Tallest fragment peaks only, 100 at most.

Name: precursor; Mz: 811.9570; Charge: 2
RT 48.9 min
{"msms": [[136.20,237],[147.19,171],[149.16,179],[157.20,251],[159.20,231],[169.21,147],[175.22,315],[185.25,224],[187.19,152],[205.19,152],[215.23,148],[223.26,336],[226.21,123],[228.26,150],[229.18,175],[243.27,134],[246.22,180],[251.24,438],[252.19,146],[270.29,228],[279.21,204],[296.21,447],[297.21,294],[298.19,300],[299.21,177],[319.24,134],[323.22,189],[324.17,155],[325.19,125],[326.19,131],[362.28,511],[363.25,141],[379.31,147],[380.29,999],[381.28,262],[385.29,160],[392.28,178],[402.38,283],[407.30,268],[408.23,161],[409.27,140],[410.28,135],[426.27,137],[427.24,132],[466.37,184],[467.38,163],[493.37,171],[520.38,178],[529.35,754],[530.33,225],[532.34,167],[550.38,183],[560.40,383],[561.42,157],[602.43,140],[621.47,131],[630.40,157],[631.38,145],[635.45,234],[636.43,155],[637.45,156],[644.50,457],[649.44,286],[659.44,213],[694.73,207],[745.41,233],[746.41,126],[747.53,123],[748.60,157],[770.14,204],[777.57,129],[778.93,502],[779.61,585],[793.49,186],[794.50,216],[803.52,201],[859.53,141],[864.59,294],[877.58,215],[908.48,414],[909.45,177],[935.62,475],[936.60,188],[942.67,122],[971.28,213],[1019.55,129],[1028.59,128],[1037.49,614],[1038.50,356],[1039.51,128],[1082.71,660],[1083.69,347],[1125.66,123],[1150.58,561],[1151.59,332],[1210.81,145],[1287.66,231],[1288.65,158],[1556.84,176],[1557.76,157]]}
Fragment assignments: 175.22 (y1); 402.38 (y3); 630.40 (y5); 777.57 (y6); 864.59 (y7); 935.62 (y8); 1082.71 (y9); 1210.81 (y10); 185.25 (b2); 299.21 (b3); 380.29 (b7++); 157.20 (a2 or y1-H2O); 385.29 (a4 or y3-NH3); 936.60 (y8 M+1); 1083.69 (y9 M+1)
Sequences that fit:
- ALNNKFASFIDKVR | highly likely
Modified residues: none | Error: +3.3 ppm | Bond coverage: 10 of 13 | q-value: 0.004 | Stretches of unproven order: A1-L2, I10-D11, K12-V13

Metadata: The sample was taken from Trypanosoma brucei. Proteolysis: trypsin. MS/MS on Orbitrap Fusion Lumos, fragmentation by HCD. MS2 resolution: low (0.5 m/z tolerance).